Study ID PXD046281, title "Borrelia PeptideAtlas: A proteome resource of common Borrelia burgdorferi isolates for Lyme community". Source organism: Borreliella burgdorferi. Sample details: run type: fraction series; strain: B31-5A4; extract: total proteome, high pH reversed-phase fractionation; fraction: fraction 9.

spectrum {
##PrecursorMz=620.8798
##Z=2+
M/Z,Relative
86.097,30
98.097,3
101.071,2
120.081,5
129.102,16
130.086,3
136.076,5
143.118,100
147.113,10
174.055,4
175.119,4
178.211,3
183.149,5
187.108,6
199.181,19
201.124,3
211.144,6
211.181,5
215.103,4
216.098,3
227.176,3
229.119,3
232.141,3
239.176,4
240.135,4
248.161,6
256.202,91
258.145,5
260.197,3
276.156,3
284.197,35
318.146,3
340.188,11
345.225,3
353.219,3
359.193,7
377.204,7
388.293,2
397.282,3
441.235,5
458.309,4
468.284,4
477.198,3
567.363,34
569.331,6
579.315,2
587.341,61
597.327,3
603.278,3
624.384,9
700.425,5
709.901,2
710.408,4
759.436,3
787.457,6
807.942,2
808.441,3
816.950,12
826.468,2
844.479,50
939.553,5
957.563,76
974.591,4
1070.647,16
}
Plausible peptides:
  GILIIIN[Deamidated]QDIK, 90%
  GILIIINQ[Deamidated]DIK, 10%
PTMs: deamidation on N7
Molecular formula: C57H101N13O17
Calculated monoisotopic mass: 1239.7438 Da
Mass error: +1.0 ppm
Share of listed intensity explained: 62%
Measured neutral mass: 1239.745 Da
Residues whose order the peaks leave open: G1-I2, I5-D9
Matched peaks (first sequence): imm. L/I 86.097, imm. Q 101.071, y1-18 129.102, y1-17 130.086, a2 143.118, y1 147.113, internal IL-28 199.181, internal IN[Deamidated]-28 201.124, internal IL 227.176, internal IN[Deamidated] 229.119, a3 256.202, y2 260.197, b3 284.197, b4 397.282, y7-18 826.468, y7 844.479, y8-18 939.553, y8 957.563, y9 1070.647